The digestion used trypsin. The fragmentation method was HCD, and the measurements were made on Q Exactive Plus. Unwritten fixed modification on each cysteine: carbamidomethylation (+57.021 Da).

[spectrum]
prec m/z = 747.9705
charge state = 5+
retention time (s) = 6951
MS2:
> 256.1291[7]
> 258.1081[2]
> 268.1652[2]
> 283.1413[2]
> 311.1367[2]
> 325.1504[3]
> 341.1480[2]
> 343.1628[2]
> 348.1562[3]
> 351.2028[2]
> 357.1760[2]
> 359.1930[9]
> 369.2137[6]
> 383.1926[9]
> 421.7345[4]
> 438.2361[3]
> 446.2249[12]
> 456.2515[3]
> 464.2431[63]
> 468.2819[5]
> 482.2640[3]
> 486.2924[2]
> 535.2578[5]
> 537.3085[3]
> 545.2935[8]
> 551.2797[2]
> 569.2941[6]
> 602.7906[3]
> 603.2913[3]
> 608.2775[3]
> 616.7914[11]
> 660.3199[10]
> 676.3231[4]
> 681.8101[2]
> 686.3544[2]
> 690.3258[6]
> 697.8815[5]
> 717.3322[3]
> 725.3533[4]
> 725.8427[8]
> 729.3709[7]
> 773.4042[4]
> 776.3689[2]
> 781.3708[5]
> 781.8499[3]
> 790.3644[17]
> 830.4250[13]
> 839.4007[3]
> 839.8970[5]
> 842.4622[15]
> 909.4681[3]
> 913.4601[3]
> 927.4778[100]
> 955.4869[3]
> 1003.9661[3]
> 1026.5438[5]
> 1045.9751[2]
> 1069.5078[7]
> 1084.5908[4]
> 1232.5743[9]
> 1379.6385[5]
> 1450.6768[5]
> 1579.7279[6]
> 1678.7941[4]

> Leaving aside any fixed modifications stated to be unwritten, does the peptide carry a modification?
No, none to report.

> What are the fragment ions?
359.1930 y3 +PDK
446.2249 y4 +S
545.2935 y5 +V
660.3199 y6 +D
773.4042 y7 +I
830.4250 y8 +G
927.4778 y9 +P
464.2431 y9^2
1026.5438 y10 +V
697.8815 y14^2
729.3709 b6
1069.5078 b9 +PEN
535.2578 b9^2
1232.5743 b10 +Y
616.7914 b10^2
1379.6385 b11 +F
690.3258 b11^2
1450.6768 b12 +A
725.8427 b12^2
1579.7279 b13 +E
790.3644 b13^2
1678.7941 b14 +V
839.8970 b14^2
1003.9661 b17^2 +EQA
909.4681 y9-H2O
608.2775 b10-NH3^2
681.8101 b11-NH3^2
717.3322 b12-NH3^2
781.8499 b13-NH3^2
1045.9751 b18-NH3^2
256.1291 internal-PGT
258.1081 internal-EQ
268.1652 internal-PGI
311.1367 internal-YF
341.1480 internal-NPE
343.1628 internal-SPGT
348.1562 internal-FAE
357.1760 internal-VEQ
369.2137 internal-PGTL
383.1926 internal-PGID
468.2819 internal-PGTLV
482.2640 internal-PGIDV
569.2941 internal-PGIDVS

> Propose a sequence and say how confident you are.
MVLDRNPENYFAEVEQATFSPGTLVPGIDVSPDK (very strong, 99%)

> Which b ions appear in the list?
b6, b9, b10, b11, b12, b13, b14 and b17.

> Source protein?
Vegetative catalase (katA, P26901, Bacillus subtilis), residues 295 to 328.